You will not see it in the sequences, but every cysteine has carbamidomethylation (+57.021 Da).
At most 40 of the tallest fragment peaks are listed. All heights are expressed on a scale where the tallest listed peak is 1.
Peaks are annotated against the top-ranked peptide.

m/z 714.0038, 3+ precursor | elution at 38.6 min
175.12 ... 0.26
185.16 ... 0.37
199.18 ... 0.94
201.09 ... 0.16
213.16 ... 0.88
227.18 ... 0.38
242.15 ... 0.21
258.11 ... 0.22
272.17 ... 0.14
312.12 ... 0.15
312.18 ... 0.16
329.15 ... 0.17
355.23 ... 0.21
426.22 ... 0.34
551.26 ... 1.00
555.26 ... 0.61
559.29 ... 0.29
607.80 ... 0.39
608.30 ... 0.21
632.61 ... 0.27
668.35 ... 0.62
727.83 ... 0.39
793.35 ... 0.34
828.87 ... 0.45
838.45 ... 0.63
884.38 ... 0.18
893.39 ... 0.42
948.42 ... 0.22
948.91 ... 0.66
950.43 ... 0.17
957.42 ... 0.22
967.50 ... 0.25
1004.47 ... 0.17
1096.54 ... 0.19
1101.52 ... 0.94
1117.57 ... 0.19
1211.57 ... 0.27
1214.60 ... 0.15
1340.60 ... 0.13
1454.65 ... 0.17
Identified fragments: 175.12 [y1], 312.18 [y2], 426.22 [y3], 555.26 [y4], 668.35 [y5], 838.45 [y7], 967.50 [y8], 1096.54 [y9], 1211.57 [y10], 1340.60 [y11], 1454.65 [y12], 727.83 [y12^2], 793.35 [y13^2], 828.87 [y14^2], 893.39 [y15^2], 957.42 [y16^2], 227.18 [b2], 355.23 [b3], 884.38 [y15-H2O^2], 948.42 [y16-H2O^2], 948.91 [y16-NH3^2], 199.18 [a2], 201.09 [internal EA], 242.15 [internal LQ], 258.11 [internal QE], 329.15 [internal QEA]
Interpretation: ILQEAMNEDEEGLIENHR 99%
Calculated mass: 2138.9902 Da
Share of listed intensity explained: 62%
Backbone bonds with an ion: 15 of 17
Observed mass: 2138.990 Da
Stretches of unproven order: G12-L13

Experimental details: The origin of the sample is Psylliodes chrysocephalus. Sample conditions: material: whole body, adult females (pool of 4). Protein cleavage by trypsin. The measurements used Q Exactive as the mass spectrometer and HCD for fragmentation.